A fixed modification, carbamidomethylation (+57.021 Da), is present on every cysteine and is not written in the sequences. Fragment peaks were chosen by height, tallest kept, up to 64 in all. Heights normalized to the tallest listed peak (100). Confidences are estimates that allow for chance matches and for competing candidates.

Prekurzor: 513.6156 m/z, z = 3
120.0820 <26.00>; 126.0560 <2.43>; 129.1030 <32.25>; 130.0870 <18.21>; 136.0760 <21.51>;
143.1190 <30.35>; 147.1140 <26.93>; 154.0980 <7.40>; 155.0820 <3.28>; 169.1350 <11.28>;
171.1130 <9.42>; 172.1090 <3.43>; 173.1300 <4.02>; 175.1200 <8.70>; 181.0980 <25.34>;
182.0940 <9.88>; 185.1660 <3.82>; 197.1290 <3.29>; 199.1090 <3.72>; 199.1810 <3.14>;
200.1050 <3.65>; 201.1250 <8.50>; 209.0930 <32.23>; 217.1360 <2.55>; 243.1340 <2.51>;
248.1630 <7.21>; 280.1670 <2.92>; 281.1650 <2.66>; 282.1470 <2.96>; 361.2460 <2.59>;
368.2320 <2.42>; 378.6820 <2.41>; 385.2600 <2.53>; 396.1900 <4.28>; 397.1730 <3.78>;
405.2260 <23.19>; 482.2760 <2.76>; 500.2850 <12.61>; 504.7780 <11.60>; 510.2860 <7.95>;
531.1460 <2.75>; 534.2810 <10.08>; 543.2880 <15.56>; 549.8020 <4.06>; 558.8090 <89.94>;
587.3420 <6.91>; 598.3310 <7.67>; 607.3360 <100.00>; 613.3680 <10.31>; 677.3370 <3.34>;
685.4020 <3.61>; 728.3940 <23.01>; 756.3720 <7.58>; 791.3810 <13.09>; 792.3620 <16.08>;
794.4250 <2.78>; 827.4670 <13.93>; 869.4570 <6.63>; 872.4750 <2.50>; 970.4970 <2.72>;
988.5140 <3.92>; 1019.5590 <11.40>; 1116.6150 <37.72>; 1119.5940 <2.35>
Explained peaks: imm F (120.0820); y1-H2O (129.1030); y1-NH3 (130.0870); y1 (147.1140); int. PV-CO (169.1350); int. PV (197.1290); a2 (199.1090); b2-H2O (209.0930); int. EL (243.1340); y2 (248.1630); y3 (361.2460); y10³⁺ (405.2260); y8²⁺ (510.2860); y9-H2O²⁺ (549.8020); y9²⁺ (558.8090); y5 (587.3420); y10-H2O²⁺ (598.3310); y10²⁺ (607.3360); int. PFERPE (756.3720); y7 (872.4750); y8 (1019.5590); y9 (1116.6150)
Sequence: EPVPPFERPELTK
ID confidence: 0.99
Lower-ranked matches: none
Modifications: none; Elemental formula: C71H111N17O21; Monoisotopic mass: 1537.8140 Da; Intensity explained: 59%; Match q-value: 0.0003; Order not shown by the fragments: E1-V3, E7-R8, P9-E10

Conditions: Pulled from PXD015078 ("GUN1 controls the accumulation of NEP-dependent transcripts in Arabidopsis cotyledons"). Material from Arabidopsis thaliana was analysed. Experimental condition: strain: Col-0; genotype: wild type; material: seedlings (cotyledons); treatment: lincomycin; time: 6 days after sowing; extract: soluble protein fraction. The protease here was trypsin. Measured on Q Exactive.